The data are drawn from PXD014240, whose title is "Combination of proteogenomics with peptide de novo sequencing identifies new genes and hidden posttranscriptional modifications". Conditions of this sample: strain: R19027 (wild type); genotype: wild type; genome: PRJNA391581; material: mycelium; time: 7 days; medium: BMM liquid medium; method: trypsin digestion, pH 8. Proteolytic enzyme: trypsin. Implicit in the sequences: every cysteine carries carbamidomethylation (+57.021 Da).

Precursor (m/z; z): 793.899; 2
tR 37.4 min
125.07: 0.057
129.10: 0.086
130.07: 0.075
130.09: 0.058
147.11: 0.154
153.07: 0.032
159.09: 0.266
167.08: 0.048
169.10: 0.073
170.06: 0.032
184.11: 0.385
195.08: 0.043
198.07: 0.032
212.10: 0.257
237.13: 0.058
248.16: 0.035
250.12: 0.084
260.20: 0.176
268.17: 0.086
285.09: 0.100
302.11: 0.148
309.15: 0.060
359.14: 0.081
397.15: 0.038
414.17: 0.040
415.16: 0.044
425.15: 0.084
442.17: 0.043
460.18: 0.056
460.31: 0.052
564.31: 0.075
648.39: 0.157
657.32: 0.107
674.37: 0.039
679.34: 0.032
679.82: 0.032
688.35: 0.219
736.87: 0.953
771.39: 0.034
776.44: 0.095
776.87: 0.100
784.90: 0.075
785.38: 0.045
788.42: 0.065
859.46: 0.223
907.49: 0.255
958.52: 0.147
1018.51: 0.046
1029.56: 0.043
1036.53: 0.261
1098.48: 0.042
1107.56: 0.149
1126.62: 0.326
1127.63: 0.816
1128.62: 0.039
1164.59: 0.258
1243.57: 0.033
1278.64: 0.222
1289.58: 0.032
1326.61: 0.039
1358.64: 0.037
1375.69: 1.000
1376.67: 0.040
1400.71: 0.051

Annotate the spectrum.
129.10 → y1-H2O
130.09 → y1-NH3
147.11 → y1
184.11 → a2
195.08 → b2-NH3
212.10 → b2
260.20 → y2
309.15 → b3
460.31 → y4
648.39 → y6
679.34 → y13-H2O++
688.35 → y13++
736.87 → y14++
785.38 → prec-NH3++
907.49 → y8
1036.53 → y9
1107.56 → y10
1164.59 → y11
1278.64 → y12
1375.69 → y13

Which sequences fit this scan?
NPPNGAEMQSTSILK
Match probability: 99%

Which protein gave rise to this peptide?
Flavin-nucleotide-binding protein (SMACR_03861, A0A8S8ZK57), residues 164 to 178.

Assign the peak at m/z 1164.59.
The ion at m/z 1164.59 is y11, corresponding to the last 11 residues (GAEMQSTSILK), charge 1+.

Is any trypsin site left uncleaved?
The peptide contains none.

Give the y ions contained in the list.
y1, y2, y4, y6, y8, y9, y10, y11, y12, y13 and y14.